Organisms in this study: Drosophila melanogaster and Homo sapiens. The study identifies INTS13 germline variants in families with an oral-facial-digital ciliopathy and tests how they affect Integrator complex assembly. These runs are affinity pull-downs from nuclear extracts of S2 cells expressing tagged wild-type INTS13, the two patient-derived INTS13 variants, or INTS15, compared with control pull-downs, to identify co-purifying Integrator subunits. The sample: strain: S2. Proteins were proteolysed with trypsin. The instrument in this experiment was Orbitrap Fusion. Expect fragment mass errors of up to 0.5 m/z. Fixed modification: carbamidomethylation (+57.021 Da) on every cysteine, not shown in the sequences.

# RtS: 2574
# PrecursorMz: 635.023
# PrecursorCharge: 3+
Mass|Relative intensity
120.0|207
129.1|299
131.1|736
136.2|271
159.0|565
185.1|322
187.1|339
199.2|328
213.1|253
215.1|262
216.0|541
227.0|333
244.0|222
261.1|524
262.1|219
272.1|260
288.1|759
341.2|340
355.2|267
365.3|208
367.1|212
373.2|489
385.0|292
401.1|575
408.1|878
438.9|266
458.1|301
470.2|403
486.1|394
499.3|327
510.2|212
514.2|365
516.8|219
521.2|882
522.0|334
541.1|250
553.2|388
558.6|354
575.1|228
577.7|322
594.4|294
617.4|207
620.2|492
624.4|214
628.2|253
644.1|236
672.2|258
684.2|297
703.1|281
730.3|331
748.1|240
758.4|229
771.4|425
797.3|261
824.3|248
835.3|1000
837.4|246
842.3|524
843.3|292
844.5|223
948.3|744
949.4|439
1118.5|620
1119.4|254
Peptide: SAITEGLIGILSQVLM(ox)NK 99%
Molecular formula: C83H147N21O27S; Theoretical neutral mass: 1902.0496 Da; Matched intensity: 46%; Bond coverage: 12 of 17; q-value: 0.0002; Precursor neutral mass: 1902.047 Da
Peak annotations:
ion	m/z
y2	261.1
y3	408.1
y4	521.2
y5	620.2
y7	835.3
y8	948.3
y10	1118.5
b2	159.0
b3	272.1
b4	373.2
b7	672.2
b9	842.3
y1-H2O	129.1
y6-H2O	730.3
b4-H2O	355.2
b6-H2O	541.1
b9-H2O	824.3
a2 or y2++	131.1
a3 or y2-NH3	244.0
y4 iso1	522.0
b9 iso1	843.3
y8 iso1	949.4
y10 iso1	1119.4